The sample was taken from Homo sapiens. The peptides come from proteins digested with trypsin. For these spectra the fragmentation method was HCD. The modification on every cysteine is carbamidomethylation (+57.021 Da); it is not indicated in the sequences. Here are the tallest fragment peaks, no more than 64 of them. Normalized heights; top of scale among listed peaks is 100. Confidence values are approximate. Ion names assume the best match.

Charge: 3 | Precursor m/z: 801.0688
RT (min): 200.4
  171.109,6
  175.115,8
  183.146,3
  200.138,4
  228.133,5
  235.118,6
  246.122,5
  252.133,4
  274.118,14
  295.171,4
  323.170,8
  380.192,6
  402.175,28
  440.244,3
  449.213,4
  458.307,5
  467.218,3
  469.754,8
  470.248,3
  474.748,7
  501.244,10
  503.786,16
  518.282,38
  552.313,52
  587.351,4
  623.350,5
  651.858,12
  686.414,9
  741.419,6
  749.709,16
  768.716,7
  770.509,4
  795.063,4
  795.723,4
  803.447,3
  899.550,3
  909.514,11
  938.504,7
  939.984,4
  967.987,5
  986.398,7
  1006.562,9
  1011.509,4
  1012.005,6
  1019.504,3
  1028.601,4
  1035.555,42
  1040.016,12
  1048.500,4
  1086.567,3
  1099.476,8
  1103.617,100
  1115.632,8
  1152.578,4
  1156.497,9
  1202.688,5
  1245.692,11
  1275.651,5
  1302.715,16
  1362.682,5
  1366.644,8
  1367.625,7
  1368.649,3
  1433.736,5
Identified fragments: [(458.307, "y4+"), (587.351, "y5+"), (686.414, "y6+"), (938.504, "y8+"), (469.754, "y8++"), (1035.555, "y9+"), (518.282, "y9++"), (1245.692, "y11+"), (623.350, "y11++"), (1302.715, "y12+"), (651.858, "y12++"), (967.987, "y19++"), (1011.509, "y20++"), (1040.016, "y21++"), (749.709, "y23+++"), (1152.578, "y24++"), (768.716, "y24+++"), (252.133, "b3+"), (323.170, "b4+"), (380.192, "b5+"), (467.218, "b6+"), (986.398, "b12+"), (1099.476, "b13+"), (1156.497, "b14+"), (1366.644, "b16+"), (449.213, "b6-H2O+"), (1048.500, "b23-H2O++"), (795.063, "parent-H2O+++"), (1012.005, "y20++ iso1")]
Peptide: PGPAGSGGCGSTIGPLPHDVEVAIR
Reliability: 99%
Could also be: -
Precursor error: -0.4 ppm
Share of listed intensity explained: 43%
Source protein: Mediator of RNA polymerase II transcription subunit 12 (MED12, Q93074)
Residues: 207-231
Species: Homo sapiens